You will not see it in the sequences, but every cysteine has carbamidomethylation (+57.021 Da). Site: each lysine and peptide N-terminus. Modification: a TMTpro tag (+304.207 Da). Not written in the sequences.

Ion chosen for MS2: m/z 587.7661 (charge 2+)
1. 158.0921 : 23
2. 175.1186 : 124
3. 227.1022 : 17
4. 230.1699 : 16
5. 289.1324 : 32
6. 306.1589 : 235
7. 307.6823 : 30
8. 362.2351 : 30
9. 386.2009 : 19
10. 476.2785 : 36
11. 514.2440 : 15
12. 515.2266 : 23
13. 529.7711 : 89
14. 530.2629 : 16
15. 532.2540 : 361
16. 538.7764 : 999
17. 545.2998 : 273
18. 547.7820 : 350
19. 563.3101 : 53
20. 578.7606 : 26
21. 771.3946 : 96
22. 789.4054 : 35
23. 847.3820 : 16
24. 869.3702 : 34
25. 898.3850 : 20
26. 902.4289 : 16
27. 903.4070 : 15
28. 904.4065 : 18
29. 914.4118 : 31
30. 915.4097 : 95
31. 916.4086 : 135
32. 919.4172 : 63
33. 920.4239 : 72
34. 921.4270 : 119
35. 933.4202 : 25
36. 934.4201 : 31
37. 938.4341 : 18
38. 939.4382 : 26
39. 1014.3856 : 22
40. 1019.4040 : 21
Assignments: 175.12 = y1; 306.16 = y2; 532.25 = y4; 362.24 = b1; 476.28 = b2; 869.37 = b5; 158.09 = y1-17; 289.13 = y2-17; 514.24 = y4-18; 515.23 = y4-17; 545.30 = b3-98; 771.39 = b5-98; 902.43 = b6-98; 538.78 = precursor-98^2; 578.76 = precursor-18^2; 227.10 = int(PE)
Best match: GNS(ph)PEMR
Estimated confidence: high, 99%
PTMs: phosphorylation on S3; Formula: C38[13C]7H77N12[15N]2O18PS; Precursor error: +0.2 ppm; Share of listed intensity explained: 64%; Bond coverage: 5 of 6; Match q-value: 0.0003; Source protein: Junctional cadherin 5-associated protein (JCAD, Q9P266); Position in protein: 883-889; Neutral mass: 1173.518 Da

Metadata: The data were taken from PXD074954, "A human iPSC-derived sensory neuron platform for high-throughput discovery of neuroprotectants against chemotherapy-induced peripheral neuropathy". The sample material stems from Homo sapiens. The peptides come from proteins digested with trypsin. Note that the data were acquired on Orbitrap Ascend with HCD fragmentation.